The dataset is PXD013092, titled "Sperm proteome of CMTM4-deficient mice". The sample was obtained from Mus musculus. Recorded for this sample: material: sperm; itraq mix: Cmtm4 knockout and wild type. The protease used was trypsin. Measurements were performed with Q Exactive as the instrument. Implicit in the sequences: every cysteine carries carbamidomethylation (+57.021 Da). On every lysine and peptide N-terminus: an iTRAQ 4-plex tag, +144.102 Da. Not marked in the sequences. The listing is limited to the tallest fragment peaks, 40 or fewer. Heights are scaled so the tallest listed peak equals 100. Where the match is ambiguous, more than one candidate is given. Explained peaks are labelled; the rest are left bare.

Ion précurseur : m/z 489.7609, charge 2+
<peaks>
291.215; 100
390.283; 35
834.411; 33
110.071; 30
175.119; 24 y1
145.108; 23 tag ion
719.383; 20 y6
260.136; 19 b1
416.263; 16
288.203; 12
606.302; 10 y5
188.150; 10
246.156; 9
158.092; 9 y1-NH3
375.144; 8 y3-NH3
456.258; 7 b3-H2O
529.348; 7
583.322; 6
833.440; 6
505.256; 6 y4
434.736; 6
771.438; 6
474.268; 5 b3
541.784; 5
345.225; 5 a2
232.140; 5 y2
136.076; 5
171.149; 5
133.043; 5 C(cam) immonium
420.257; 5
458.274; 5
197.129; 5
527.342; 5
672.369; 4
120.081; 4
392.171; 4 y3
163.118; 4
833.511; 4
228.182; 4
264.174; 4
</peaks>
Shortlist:
1. DLTLCGR (confidence 0.99)
Modified residues: only the fixed ones
Precursor mass error: -1.4 ppm
Cleavages seen: 6 of 6
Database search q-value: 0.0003
Source protein: Pantothenate kinase 2, mitochondrial (Pank2, Q7M753)
Taxon: Mus musculus
Residues whose order the peaks leave open: none